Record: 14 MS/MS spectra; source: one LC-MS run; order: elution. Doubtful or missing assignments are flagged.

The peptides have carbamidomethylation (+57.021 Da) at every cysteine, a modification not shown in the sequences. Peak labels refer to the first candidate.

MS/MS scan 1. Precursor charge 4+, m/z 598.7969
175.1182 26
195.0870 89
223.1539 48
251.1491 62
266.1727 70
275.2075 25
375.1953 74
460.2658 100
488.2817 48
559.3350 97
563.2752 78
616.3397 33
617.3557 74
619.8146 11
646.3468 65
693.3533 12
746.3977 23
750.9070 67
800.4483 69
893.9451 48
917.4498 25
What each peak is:
275.21 y2
617.36 y5
746.40 y6
460.27 b4
559.34 b5
917.45 b8
563.28 b10^2
619.81 b11^2
693.35 b12^2
ID: VRGFVQDDAHIFCTEDQVKK (prob. 0.90)
Modifications: only the fixed ones
Cleavages seen: 9 of 19

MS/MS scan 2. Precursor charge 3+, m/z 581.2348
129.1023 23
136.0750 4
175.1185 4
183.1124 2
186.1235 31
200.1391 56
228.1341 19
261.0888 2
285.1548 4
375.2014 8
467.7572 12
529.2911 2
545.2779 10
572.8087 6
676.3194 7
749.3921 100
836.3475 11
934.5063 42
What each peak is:
175.12 y1
545.28 y5
676.32 y6
836.35 y7
261.09 b2
ID: MEMPGCSLCMGNQAR (prob. 0.90)
Modifications: only the fixed ones
Cleavages seen: 5 of 14

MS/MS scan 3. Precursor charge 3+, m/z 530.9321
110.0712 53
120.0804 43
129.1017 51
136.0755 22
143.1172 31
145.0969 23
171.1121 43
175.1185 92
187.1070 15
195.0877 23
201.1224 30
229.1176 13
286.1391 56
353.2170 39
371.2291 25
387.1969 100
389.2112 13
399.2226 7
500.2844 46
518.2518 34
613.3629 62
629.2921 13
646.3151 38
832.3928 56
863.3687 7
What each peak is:
175.12 y1
389.21 y3
518.25 y4
646.32 y5
832.39 b8
120.08 imm F
ID: GEGRVFADLQEVDR (prob. 0.90)
Modifications: none
Cleavages seen: 5 of 13

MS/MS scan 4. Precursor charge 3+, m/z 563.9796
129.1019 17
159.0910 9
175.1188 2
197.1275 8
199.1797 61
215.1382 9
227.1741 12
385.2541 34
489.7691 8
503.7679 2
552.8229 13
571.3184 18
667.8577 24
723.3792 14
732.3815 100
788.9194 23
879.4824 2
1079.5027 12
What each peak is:
175.12 y1
385.25 y3
571.32 y5
667.86 y11^2
732.38 y12^2
788.92 y13^2
227.17 b2
503.77 b8^2
723.38 y12-18^2
199.18 a2
ID: LIEIERDHLADLPR (prob. 0.99)
Modifications: none
Cleavages seen: 7 of 13

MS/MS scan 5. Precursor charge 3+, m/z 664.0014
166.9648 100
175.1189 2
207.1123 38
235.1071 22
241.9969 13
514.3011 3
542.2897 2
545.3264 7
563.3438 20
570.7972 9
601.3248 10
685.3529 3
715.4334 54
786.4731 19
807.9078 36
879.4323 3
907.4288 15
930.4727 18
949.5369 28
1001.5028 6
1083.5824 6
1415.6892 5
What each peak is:
175.12 y1
514.30 y4
601.32 y5
1083.58 y10
542.29 y10^2
907.43 b8
807.91 y15-17^2
879.43 a8
ID: SDRNAYSLPSANLSPELR (prob. 0.60)

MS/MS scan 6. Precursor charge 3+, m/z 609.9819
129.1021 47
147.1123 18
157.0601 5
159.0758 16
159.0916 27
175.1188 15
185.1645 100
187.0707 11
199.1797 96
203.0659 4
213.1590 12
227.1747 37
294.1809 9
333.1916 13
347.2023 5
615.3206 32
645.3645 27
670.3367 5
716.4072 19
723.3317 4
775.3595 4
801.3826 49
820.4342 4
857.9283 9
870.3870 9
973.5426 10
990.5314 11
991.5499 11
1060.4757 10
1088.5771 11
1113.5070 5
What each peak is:
175.12 y1
347.20 y3
645.36 y6
716.41 y7
973.54 y10
1088.58 y11
670.34 y14^2
801.38 y16^2
857.93 y17^2
227.17 b2
199.18 a2
203.07 int. DS
ID: ILFDGGHDSGLAGQITAR (prob. 0.99)
Modifications: none
Cleavages seen: 9 of 17

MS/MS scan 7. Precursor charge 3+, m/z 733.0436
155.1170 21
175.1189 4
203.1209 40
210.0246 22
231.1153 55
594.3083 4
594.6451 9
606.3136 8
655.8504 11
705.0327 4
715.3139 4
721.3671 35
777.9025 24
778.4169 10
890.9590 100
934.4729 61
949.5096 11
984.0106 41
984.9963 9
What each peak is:
175.12 y1
606.31 y11^2
655.85 y12^2
721.37 y13^2
777.90 y14^2
890.96 y16^2
934.47 y17^2
984.01 y18^2
231.12 b2
203.12 a2
ID: VMVSPELMVAPQVAGNRNER (prob. 0.90)
Modifications: none
Cleavages seen: 8 of 19

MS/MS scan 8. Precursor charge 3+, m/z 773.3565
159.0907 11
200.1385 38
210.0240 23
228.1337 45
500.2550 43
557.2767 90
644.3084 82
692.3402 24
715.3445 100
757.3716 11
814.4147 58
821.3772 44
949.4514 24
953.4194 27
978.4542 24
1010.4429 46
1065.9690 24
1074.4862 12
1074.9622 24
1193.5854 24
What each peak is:
692.34 y6
821.38 y7
949.45 y8
953.42 y15^2
1010.44 y16^2
1074.49 y17^2
500.26 b5
978.45 y16-64^2
1065.97 y17-17^2
159.09 imm W
ID: AVQNSWRPDEWQEDAALM[Oxidation]R (prob. 0.90)
Modifications: oxidation on M18
Cleavages seen: 7 of 18

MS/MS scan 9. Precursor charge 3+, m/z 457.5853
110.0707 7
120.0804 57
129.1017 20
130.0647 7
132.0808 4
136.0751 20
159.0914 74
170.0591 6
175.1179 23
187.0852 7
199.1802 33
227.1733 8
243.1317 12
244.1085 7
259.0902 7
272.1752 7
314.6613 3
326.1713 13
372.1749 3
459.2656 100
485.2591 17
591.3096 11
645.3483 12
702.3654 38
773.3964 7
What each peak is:
175.12 y1
459.27 y4
645.35 y5
702.37 y6
773.40 y7
227.17 b2
485.26 b4
314.66 y5-17^2
199.18 a2
243.13 int. IE
244.11 int. GW
259.09 int. EE
372.17 int. IEE
159.09 imm W
ID: LIEEIAGWGQVR (prob. 0.99)
Modifications: none
Cleavages seen: 7 of 11

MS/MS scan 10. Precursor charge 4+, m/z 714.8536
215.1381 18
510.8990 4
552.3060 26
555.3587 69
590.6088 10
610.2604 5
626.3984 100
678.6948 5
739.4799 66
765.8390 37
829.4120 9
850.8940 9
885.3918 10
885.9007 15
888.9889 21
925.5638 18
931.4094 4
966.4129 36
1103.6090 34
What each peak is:
555.36 y5
626.40 y6
739.48 y7
925.56 y8
610.26 b9^2
765.84 b12^2
510.90 b12^3
850.89 b14^2
966.41 b16^2
ID: HCLVCFHHQPVDIGCAWIAPIGLR (prob. 0.90)
Modifications: only the fixed ones
Cleavages seen: 7 of 23

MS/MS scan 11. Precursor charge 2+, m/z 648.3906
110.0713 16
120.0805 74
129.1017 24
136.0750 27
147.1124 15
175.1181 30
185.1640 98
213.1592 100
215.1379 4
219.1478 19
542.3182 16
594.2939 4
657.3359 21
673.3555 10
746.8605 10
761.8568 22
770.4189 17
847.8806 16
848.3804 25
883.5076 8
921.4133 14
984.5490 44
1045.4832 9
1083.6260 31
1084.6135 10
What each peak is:
147.11 y1
657.34 y5
770.42 y6
883.51 y7
984.55 y8
1083.63 y9
542.32 y9^2
213.16 b2
129.10 y1-18
185.16 a2
215.14 int. TL
110.07 imm H
ID: VLVTLLHEMIK (prob. 0.99)
Modifications: none
Cleavages seen: 6 of 10

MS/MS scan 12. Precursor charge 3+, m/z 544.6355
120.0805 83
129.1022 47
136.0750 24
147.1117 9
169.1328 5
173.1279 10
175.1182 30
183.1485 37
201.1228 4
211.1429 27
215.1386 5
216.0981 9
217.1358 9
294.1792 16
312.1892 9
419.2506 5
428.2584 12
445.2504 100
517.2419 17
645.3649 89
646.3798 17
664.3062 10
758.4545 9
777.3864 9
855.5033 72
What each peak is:
175.12 y1
445.25 y5
645.36 y7
758.45 y8
855.50 y9
428.26 y9^2
517.24 b5
664.31 b6
777.39 b7
419.25 y9-18^2
173.13 int. TV-28
183.15 int. IP-28
201.12 int. TV
211.14 int. IP
215.14 int. LT
216.10 int. SQ
294.18 int. PLT-18
312.19 int. PLT
120.08 imm F
ID: MASQVFIPLTVGGGVR (prob. 0.90)
Modifications: none
Cleavages seen: 7 of 15

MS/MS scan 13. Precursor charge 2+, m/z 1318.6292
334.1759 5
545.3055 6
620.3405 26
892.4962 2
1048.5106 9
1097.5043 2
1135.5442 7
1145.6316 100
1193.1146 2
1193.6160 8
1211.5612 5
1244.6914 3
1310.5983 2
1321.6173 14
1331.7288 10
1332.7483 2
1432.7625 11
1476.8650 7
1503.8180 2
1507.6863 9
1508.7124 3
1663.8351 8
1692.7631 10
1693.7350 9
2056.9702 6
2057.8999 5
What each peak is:
545.31 y5
892.50 y8
1145.63 y11
1244.69 y12
1331.73 y13
1432.76 y14
1503.82 y15
1663.84 y16
2056.97 y19
334.18 b3
ID: GYIFVDDYCATSVPGVYAIGDVVR (prob. 0.90)
Modifications: only the fixed ones
Cleavages seen: 10 of 23

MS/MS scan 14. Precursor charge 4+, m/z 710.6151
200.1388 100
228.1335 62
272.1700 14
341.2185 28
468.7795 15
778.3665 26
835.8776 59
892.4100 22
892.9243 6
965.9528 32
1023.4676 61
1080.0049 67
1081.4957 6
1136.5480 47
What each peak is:
468.78 y7^2
778.37 y12^2
835.88 y13^2
892.41 y14^2
965.95 y15^2
1023.47 y16^2
1080.00 y17^2
1136.55 y18^2
228.13 b2
200.14 a2
341.22 int. QVL
ID: NIGGIIIIDFIDMEDEDHQRQVLR (prob. 0.90)
Modifications: none
Cleavages seen: 9 of 23

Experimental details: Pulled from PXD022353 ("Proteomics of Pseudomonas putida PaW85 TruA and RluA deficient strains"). Sampled organism(s): Pseudomonas putida KT2440. Sample conditions: strain: PaW85 (KT2440 isogenic); material: whole cells; genotype: rluA deletion; medium: M9 glucose + casamino acids; time: mid-log phase. The protease here was trypsin. Acquired on LTQ Orbitrap XL.